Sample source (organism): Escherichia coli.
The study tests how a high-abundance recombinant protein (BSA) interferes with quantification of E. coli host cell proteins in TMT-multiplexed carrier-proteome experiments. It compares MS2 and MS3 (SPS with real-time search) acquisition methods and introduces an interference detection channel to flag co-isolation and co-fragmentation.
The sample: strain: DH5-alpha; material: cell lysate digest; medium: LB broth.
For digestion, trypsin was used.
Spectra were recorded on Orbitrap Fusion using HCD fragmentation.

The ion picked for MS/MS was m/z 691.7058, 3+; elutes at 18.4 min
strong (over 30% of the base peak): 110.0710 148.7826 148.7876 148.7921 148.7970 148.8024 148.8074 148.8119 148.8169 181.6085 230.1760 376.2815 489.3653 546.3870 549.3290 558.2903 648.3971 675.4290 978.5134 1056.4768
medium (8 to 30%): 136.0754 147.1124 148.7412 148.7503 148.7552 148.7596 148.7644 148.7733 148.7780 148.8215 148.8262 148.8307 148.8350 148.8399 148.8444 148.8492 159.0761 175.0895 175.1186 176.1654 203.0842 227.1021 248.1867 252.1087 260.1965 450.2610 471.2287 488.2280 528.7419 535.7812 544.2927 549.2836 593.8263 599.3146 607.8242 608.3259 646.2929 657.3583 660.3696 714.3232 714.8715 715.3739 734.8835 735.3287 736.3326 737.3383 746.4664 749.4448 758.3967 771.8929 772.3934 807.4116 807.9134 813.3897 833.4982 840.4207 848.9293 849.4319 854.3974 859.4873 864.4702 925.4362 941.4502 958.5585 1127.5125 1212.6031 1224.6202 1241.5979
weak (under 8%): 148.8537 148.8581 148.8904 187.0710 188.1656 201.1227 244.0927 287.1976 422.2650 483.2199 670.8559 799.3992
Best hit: MAERPEVQDALSAEGLK[TMT6plex] 99%
Molecular formula: C85[13C]4H150N23[15N]O30S
Calculated mass: 2072.0775 Da
Error: +8.7 ppm
Share of listed intensity explained: 22%
Bonds covered: 13 of 16
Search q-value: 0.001
Protein: Glutathione S-transferase GstA (gstA, P0A9D3)
Location: 185-201
Organism: Escherichia coli
Neutral mass: 2072.096 Da
Order taken from the database: M1-A2, E3-R4, P5-E6
Ion assignments:
ion	m/z
a2	175.0895
b2	203.0842
y1	376.2815
b8++	471.2287
b4	488.2280
y2	489.3653
b9++	528.7419
y3	546.3870
y4	675.4290
b6	714.3232
y5	746.4664
b7	813.3897
y6	833.4982
b8	941.4502
b9	1056.4768
b10	1127.5125